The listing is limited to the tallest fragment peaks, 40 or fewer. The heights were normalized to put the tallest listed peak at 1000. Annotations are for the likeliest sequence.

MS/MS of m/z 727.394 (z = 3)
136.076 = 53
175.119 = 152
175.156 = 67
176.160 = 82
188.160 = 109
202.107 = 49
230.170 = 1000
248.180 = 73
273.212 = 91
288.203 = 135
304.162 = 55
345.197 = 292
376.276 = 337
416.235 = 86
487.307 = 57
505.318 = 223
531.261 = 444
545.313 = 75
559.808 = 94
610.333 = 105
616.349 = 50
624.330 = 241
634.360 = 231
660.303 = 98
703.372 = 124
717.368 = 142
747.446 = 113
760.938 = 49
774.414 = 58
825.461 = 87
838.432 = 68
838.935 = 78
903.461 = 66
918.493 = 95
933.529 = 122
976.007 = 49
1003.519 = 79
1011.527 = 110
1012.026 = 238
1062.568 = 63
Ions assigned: [(376.276, "y1 +K(tmt)"), (505.318, "y2 +E"), (634.360, "y3 +E"), (747.446, "y4 +I"), (933.529, "y5 +W"), (1062.568, "y6 +E"), (760.938, "y8(2+) +TK(tmt)"), (825.461, "y9(2+) +E"), (918.493, "y11(2+) +AD"), (345.197, "b1 +(tmt)-D"), (416.235, "b2 +A"), (531.261, "b3 +D"), (660.303, "b4 +E"), (559.808, "b6(2+) +TK(tmt)"), (624.330, "b7(2+) +E"), (717.368, "b8(2+) +W"), (838.432, "b10(2+) +IE"), (487.307, "y2-H2O"), (616.349, "y3-H2O"), (230.170, "tag ion"), (838.935, "b10(2+)+i")]
Ranking:
1. (tmt)-DADETK(tmt)EWIEEK(tmt) | near certain
PTMs: a TMT 6/10/11-plex tag on the N-terminus, a TMT 6/10/11-plex tag on K6 and a TMT 6/10/11-plex tag on K12
Chemical formula: C88[13C]12H157N18[15N]3O32
Calculated monoisotopic mass: 2179.1617 Da
Backbone bonds with an ion: 10 of 11
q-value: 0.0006
Protein match: Spectrin alpha chain, non-erythrocytic 1 (Sptan1, P16546)
Measured neutral mass: 2179.160 Da
Order not shown by the fragments: T5-K6

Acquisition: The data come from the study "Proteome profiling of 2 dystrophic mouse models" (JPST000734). Sample source (organism): Mus musculus. Sample details: strain: C57BL/6 background; material: tibialis anterior muscle; health: mixed: healthy and Duchenne muscular dystrophy models; time: 16 weeks of age; multiplexed genotypes: wild type, mdx, mdx52 (3 mice each); fraction: IEF fraction 23. The peptides result from digestion with trypsin. Instrument = Q Exactive; fragmentation = HCD.